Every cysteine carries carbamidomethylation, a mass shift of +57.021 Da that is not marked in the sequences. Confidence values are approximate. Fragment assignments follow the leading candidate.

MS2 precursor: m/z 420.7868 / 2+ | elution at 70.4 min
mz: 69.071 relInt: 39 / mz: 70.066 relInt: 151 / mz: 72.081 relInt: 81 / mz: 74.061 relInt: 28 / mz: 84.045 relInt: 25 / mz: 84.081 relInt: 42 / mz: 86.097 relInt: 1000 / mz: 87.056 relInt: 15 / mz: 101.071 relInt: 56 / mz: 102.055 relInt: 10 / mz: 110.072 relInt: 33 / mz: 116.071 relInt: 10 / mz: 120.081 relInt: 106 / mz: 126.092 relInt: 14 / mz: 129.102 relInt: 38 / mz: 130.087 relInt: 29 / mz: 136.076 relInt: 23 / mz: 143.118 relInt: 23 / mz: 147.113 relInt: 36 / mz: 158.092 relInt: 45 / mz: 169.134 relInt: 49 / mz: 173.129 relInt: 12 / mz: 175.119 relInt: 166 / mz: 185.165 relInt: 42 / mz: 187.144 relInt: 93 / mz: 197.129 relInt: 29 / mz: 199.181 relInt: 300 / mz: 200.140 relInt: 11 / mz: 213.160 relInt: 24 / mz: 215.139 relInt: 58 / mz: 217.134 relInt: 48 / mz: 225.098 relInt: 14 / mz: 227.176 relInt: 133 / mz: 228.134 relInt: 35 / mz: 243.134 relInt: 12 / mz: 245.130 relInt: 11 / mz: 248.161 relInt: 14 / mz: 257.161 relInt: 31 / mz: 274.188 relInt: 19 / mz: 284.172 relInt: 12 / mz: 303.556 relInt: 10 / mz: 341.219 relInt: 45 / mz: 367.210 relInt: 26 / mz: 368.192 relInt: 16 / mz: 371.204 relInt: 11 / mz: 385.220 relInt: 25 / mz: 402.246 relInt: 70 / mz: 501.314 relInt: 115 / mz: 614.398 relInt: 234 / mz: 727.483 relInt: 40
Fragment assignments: 175.119 [y1 +R], 274.188 [y2 +V], 402.246 [y3 +Q], 501.314 [y4 +V], 614.398 [y5 +L], 727.483 [y6 +L], 227.176 [b2 +IL], 158.092 [y1-NH3], 257.161 [y2-NH3], 385.220 [y3-NH3], 199.181 [a2], 185.165 [internal LV-CO], 200.140 [internal VQ-CO], 213.160 [internal LV], 228.134 [internal VQ], 341.219 [internal LVQ], 72.081 [Imm-V], 84.045 [Imm-Q-NH3], 86.097 [Imm-L/I], 101.071 [Imm-Q]
Peptide call: ILLVQVR
Confidence: confident
Mods: none | Elemental formula: C39H73N11O9 | Theoretical neutral mass: 839.5593 Da | Error: -0.3 ppm | Intensity explained: 71% | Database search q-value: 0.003

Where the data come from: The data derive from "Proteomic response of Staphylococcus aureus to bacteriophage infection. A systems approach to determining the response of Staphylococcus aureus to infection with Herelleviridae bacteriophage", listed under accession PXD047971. Organism(s): Staphylococcus aureus. The peptides come from proteins digested with trypsin. Instrument for these spectra: Q Exactive HF.